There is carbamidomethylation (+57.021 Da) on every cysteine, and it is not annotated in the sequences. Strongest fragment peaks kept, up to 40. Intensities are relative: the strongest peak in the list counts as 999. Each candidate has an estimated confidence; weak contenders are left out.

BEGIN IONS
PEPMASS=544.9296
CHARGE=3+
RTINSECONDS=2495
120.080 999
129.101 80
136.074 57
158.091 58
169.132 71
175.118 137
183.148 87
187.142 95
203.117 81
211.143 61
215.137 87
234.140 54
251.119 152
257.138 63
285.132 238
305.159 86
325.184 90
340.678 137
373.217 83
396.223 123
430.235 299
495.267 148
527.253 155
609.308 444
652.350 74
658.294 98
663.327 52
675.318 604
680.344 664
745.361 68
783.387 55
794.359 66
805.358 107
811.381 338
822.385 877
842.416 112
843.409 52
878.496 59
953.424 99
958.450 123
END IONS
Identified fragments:
| m/z | ion |
|---|---|
| 175.12 | y1 |
| 373.22 | y3 |
| 430.24 | y4 |
| 675.32 | y6 |
| 822.39 | y7 |
| 953.42 | y8 |
| 285.13 | b2 |
| 495.27 | b4 |
| 609.31 | b5 |
| 305.16 | b5(2+) |
| 680.34 | b6 |
| 340.68 | b6(2+) |
| 811.38 | b7 |
| 958.45 | b8 |
| 158.09 | y1-NH3 |
| 527.25 | y5-NH3 |
| 658.29 | y6-NH3 |
| 805.36 | y7-NH3 |
| 794.36 | b7-NH3 |
| 257.14 | a2 |
| 652.35 | a6 |
| 783.39 | a7 |
| 183.15 | int(PL-CO) |
| 211.14 | int(PL) |
| 325.18 | int(PLN) |
| 396.22 | int(PLNA) |
| 120.08 | imm F |
Best candidate: HFPLNAMFMNGPTR
Estimated probability: 99%
Chemical formula: C73H109N21O18S2
Bond coverage: 9 of 13

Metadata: Protein cleavage by trypsin. Mass spectrometer: Orbitrap Exploris 480. Fragmentation method: HCD.